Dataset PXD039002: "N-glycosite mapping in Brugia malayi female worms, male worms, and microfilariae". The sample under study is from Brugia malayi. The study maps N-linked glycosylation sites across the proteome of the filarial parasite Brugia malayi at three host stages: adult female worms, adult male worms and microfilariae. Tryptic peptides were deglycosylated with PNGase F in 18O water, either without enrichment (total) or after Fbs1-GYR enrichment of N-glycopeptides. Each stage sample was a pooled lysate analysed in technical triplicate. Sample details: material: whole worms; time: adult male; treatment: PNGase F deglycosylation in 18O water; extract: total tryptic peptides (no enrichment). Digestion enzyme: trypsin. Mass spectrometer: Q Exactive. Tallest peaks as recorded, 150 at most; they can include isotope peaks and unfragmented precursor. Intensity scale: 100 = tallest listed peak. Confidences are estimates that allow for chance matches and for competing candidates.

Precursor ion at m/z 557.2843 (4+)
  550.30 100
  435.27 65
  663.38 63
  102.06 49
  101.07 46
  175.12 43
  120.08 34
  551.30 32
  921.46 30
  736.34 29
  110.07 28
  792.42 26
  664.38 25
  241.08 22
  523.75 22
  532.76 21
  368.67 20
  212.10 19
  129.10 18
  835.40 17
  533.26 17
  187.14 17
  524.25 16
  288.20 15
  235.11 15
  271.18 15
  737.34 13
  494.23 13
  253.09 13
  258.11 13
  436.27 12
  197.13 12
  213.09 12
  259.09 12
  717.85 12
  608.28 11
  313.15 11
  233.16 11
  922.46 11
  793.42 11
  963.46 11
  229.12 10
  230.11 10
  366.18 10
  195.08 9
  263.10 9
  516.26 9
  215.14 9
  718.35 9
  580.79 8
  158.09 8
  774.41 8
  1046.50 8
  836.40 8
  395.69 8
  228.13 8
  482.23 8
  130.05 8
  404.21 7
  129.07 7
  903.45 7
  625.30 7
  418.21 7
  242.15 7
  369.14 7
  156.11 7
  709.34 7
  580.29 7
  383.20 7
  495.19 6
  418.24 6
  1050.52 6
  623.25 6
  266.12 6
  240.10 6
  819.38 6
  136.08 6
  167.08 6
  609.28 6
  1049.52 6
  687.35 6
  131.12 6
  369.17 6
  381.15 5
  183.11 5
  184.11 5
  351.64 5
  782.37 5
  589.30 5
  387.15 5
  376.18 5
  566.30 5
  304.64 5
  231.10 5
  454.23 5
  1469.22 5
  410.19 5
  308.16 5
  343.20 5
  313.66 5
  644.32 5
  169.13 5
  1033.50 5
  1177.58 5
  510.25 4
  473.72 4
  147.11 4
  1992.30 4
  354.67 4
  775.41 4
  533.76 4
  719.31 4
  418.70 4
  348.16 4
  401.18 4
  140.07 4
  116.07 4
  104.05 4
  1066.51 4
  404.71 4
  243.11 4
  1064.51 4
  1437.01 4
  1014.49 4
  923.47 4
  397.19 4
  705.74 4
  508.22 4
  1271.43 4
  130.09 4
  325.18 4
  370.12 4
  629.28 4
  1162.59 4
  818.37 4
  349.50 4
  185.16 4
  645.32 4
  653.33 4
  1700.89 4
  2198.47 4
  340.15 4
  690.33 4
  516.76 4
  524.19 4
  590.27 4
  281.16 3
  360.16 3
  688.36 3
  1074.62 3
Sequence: IDHQNQVQTLQEEIDFIR [99%]
Monoisotopic mass: 2225.1077 Da
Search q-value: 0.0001
Order taken from the database: I1-D2
Peak identities:
550.30	y4
435.27	y3
663.38	y5
102.06	imm. E
101.07	imm. Q
175.12	y1
120.08	imm. F
551.30	y4 M+1
921.46	y7
736.34	b6
110.07	imm. H
792.42	y6
664.38	y5 M+1
241.08	int EE-H2O
523.75	b9-H2O^2+
532.76	b9^2+
368.67	b6^2+
212.10	int QT-H2O
835.40	b7
533.26	b9^2+ M+1
187.14	int TL-CO
524.25	b9-H2O^2+ M+1
288.20	y2
235.11	int DF-CO
271.18	y2-NH3
737.34	b6 M+1
494.23	b4
253.09	int DH
258.11	int QE
436.27	y3 M+1
197.13	int TL-H2O
259.09	int EE
717.85	b12^2+
608.28	b5
922.46	y7 M+1
793.42	y6 M+1
963.46	b8
229.12	b2
230.11	int QT
366.18	b3
263.10	int DF
516.26	y8-H2O^2+
215.14	int TL
718.35	b12^2+ M+1
580.79	b10-H2O^2+ M+1
158.09	y1-NH3
774.41	y6-H2O
1046.50	b9-H2O
836.40	b7 M+1
228.13	int QV
482.23	b8^2+
903.45	y7-H2O
418.21	b7^2+
242.15	int LQ
369.14	int QEE-H2O
709.34	b12-NH3^2+
580.29	b10-H2O^2+
495.19	int DHQN
418.24	y3-NH3
1050.52	y8 M+1
266.12	int HQ
240.10	int QE-H2O
609.28	b5 M+1
1049.52	y8
687.35	y11-H2O^2+
369.17	b6^2+ M+1
381.15	int DHQ
782.37	b13^2+
589.30	b10^2+
387.15	int QEE
376.18	int IDF
304.64	b5^2+
231.10	int EE-CO
343.20	int QTL
644.32	b11-H2O^2+
1177.58	b10
473.72	b8-NH3^2+
775.41	y6-H2O M+1
533.76	b9^2+ M+2
719.31	b6-NH3
418.70	b7^2+ M+1
348.16	b3-H2O
243.11	int QN
1064.51	b9
923.47	y7 M+2
508.22	int HQNQ
325.18	int QTL-H2O
1162.59	y9
818.37	b7-NH3
653.33	b11^2+
516.76	y8-H2O^2+ M+1
590.27	b5-H2O
360.16	b6-NH3^2+